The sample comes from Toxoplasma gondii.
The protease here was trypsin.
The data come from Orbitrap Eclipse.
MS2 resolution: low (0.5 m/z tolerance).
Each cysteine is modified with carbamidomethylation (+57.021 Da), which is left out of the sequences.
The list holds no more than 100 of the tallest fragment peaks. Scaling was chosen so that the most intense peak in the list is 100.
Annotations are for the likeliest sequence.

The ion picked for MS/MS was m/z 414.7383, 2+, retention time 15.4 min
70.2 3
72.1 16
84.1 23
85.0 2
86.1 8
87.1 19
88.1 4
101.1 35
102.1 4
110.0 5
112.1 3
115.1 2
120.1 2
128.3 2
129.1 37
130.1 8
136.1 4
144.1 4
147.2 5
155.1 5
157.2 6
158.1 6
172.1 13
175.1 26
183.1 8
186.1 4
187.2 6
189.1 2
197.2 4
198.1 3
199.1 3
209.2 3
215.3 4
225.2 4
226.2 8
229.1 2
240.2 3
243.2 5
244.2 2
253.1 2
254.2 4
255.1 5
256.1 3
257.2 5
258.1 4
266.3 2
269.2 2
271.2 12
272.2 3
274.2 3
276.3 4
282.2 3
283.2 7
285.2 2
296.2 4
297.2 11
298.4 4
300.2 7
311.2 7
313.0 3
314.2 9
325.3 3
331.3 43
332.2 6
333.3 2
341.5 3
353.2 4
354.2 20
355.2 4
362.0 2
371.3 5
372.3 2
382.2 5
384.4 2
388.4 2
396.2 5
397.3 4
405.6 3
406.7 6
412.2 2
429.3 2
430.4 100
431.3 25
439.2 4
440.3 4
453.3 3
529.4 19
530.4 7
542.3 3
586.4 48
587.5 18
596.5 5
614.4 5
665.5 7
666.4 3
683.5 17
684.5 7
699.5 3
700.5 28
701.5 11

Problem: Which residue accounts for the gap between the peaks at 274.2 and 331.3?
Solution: With a residue mass of 57.0, glycine (G) matches the gap of 57.1.

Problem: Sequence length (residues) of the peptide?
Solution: 9 residues in total.

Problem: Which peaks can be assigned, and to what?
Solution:
* 175.1 = y1+ +R
* 274.2 = y2+ +V
* 331.3 = y3+ +G
* 430.4 = y4+ +V
* 529.4 = y5+ +V
* 586.4 = y6+ +G
* 700.5 = y7+ +N
* 129.1 = b2+ +GA
* 243.2 = b3+ +N
* 300.2 = b4+ +G
* 314.2 = y3-NH3+
* 683.5 = y7-NH3+
* 225.2 = b3-H2O+
* 226.2 = b3-NH3+
* 282.2 = b4-H2O+
* 283.2 = b4-NH3+
* 101.1 = a2+
* 72.1 = imm V
* 431.3 = y4+ isotope
* 530.4 = y5+ isotope
* 587.5 = y6+ isotope
* 684.5 = y7-NH3+ isotope
* 701.5 = y7+ isotope

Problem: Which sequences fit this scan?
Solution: GANGVVGVR (confident)

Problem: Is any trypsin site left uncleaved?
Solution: Zero.

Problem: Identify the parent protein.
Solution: DUF74 family protein, putative (TGME49_211300, A0A125YY70), residues 339 to 347.